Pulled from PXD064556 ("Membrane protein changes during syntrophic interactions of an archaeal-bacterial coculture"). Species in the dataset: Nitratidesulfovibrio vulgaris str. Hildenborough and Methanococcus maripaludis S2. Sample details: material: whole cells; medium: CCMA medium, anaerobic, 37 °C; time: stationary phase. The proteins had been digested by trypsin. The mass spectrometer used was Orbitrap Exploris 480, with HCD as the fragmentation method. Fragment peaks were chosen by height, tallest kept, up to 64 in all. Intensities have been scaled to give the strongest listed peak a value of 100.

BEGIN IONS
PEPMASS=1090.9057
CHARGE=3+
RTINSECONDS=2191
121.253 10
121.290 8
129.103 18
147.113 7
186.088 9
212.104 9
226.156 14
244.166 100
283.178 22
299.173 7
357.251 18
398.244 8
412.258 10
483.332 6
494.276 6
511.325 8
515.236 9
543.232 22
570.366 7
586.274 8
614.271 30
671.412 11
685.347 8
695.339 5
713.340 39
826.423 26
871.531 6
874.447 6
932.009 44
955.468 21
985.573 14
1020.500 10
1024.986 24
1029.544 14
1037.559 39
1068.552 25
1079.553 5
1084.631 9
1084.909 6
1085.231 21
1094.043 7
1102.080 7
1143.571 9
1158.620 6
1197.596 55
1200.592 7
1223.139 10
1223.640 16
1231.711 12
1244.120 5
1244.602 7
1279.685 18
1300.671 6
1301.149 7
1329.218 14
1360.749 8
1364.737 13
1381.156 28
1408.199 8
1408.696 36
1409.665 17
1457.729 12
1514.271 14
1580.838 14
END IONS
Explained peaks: y1-H2O (129.103), y1 (147.113), b2 (186.088), int. PN (212.104), y2-H2O (226.156), y2 (244.166), int. PGK (283.178), y3 (357.251), int. PNPGK (494.276), a5 (515.236), b5 (543.232), y6 (570.366), a6 (586.274), b6 (614.271), y7 (671.412), a7 (685.347), b7 (713.340), b8 (826.423), y9 (871.531), b17^2 (874.447), y18^2 (932.009), b9 (955.468), y10 (985.573), b19^2 (1020.500), y20^2 (1037.559), b10 (1068.552), y11 (1084.631), parent-H2O^3 (1084.909), parent-NH3^3 (1085.231), b20^2 (1094.043), y21^2 (1102.080), b21^2 (1143.571), y22^2 (1158.620), b11 (1197.596), b22^2 (1200.592), y23^2 (1223.139), y23^2 iso1 (1223.640), y12 (1231.711), y24^2 (1279.685), y25^2 (1329.218), y13 (1360.749), y26^2 (1364.737), b27^2 (1408.199), b13 (1408.696), b28^2 (1457.729), b29^2 (1514.271), y15 (1580.838)
Candidate peptides:
1. GQYGHAVIEIEPNPGKGYEFVNSITGGVIPK	0.99
Mods: none | Chemical formula: C149H228N38O45 | Precursor error: +7.1 ppm | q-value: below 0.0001 | Protein: Elongation factor G (fusA, Q72CI3) | Position in protein: 505-535 | Taxon: Nitratidesulfovibrio vulgaris | Neutral mass: 3269.695 Da | Order not shown by the fragments: G1-Q2, Y3-H5, P12-N13, P14-K16, S23-I24